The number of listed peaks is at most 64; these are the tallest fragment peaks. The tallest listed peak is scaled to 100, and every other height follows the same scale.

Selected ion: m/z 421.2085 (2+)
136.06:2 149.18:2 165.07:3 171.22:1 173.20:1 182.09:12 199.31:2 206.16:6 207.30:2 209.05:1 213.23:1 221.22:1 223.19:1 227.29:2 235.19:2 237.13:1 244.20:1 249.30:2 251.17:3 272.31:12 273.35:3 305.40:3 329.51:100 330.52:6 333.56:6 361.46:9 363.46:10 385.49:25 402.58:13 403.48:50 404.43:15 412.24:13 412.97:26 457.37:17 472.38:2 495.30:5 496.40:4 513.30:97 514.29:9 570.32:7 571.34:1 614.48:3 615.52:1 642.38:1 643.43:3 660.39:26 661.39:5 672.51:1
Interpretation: DGVLQFY - 0.99
Elemental formula: C40H56N8O12 | Precursor mass error: +0.8 ppm | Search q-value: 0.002 | Protein match: NAD(P)H-quinone oxidoreductase chain 5 (ndhF, Q55429) | Residues: 467-473 | Protein's organism: Synechocystis sp. | Precursor neutral mass: 840.402 Da | Order taken from the database: D1-V3
Labelled peaks: 136.06 is immonium Y, 182.09 is y1, 272.31 is b3, 329.51 is y2, 385.49 is b4, 412.24 is prec-H2O^2, 457.37 is y3, 495.30 is b5-H2O, 513.30 is b5, 514.29 is b5 iso1, 570.32 is y4, 571.34 is y4 iso1, 643.43 is b6-NH3, 660.39 is b6, 661.39 is b6 iso1

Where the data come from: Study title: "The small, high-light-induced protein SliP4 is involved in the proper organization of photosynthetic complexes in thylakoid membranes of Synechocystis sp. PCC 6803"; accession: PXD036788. Species of origin: Synechocystis sp. PCC 6803. Digestion of the proteins employed trypsin. Source instrument: LTQ Orbitrap Velos. Expect fragment mass errors of up to 0.5 m/z.